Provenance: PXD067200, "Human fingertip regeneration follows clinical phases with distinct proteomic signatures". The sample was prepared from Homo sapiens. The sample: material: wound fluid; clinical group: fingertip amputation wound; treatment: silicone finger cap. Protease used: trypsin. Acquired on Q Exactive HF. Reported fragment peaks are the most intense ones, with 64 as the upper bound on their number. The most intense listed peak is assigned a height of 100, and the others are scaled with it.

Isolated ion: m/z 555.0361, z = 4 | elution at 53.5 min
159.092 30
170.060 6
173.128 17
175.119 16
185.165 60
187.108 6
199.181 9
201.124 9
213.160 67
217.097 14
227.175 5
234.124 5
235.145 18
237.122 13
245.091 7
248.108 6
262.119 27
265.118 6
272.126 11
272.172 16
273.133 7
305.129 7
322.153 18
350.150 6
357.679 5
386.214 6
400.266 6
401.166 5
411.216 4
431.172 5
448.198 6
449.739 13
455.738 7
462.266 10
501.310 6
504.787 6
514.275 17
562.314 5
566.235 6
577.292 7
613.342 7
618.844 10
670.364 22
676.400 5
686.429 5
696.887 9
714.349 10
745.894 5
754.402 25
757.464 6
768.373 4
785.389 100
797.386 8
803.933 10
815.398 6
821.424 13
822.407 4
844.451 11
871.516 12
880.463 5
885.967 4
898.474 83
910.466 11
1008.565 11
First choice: FNWYVDGVEVHNAK[Carbamidomethyl]TKPR, 90%
Modifications: carbamidomethylation on K14
Elemental formula: C101H149N29O28
Theoretical neutral mass: 2216.1127 Da
Bonds covered: 14 of 17
Peak annotations:
m/z 159.092: imm(W)
m/z 175.119: y1+
m/z 234.124: a2+
m/z 245.091: b2-NH3+
m/z 262.119: b2+
m/z 272.126: internal VDG
m/z 272.172: y2+
m/z 400.266: y3+
m/z 401.166: internal DGVE
m/z 431.172: b3-NH3+
m/z 448.198: b3+
m/z 501.310: y4+
m/z 504.787: y8++
m/z 618.844: y10++
m/z 686.429: y5+
m/z 696.887: y12++
m/z 745.894: y13-NH3++
m/z 754.402: y13++
m/z 757.464: y6+
m/z 803.933: y14++
m/z 871.516: y7+
m/z 1008.565: y8+